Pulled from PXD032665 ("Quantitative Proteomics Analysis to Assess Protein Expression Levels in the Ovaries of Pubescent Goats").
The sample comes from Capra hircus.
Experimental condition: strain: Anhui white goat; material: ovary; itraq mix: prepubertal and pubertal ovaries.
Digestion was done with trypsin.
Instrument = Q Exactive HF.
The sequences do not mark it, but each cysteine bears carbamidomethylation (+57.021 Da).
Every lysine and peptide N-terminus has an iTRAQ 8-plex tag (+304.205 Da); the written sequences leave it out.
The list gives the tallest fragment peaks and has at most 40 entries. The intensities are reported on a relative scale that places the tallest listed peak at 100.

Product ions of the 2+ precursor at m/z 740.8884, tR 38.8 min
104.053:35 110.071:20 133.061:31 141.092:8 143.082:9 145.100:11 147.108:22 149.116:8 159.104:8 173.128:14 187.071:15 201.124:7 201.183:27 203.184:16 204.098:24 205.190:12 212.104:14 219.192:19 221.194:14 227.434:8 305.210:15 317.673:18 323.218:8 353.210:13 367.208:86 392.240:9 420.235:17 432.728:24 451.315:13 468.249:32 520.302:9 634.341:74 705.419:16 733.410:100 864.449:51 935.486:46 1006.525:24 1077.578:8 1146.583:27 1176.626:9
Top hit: SQNVMAAASIAN (99%)
Precursor error: -2.4 ppm
Matched intensity: 56%
Backbone bonds with an ion: 10 of 11
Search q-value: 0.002
Measured neutral mass: 1479.762 Da
Specificity: one end was not made by the enzyme
Fragment annotation: immonium M at 104.053, y1 at 133.061, int AA at 143.082, int SI-CO at 173.128, y2-NH3 at 187.071, int SI at 201.124, y2 at 204.098, tag ion at 305.210, b1 at 392.240, b2 at 520.302, b3 at 634.341, a4 at 705.419, b4 at 733.410, b5 at 864.449, b6 at 935.486, b7 at 1006.525, b8 at 1077.578, b9-H2O at 1146.583